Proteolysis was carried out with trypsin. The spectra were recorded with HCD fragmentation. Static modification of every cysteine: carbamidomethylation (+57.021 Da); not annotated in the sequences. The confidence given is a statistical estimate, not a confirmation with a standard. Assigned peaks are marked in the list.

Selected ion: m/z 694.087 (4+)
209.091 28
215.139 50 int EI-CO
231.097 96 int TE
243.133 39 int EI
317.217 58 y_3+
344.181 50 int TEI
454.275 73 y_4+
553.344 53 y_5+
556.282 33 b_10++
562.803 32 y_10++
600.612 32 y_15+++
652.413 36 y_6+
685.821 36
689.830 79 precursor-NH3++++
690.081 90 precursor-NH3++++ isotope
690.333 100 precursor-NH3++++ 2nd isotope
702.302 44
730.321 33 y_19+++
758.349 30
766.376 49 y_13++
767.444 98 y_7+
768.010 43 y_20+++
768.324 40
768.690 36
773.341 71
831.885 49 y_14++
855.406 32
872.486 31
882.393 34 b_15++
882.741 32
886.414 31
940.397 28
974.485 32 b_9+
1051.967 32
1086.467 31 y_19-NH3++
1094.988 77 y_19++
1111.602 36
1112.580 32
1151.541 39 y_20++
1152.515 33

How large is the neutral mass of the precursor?
The m/z less the proton mass (1.00728), all multiplied by 4, is 2772.319 Da.

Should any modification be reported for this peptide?
No, none to report.

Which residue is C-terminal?
Lysine [K].

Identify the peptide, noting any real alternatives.
KTEIISGMNHMYEDNDKDVVHGLK
Confidence: 99%

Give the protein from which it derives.
Shugoshin 2 (SGO2, Q562F6), residues 619 to 642.

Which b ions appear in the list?
b9, b10 and b15.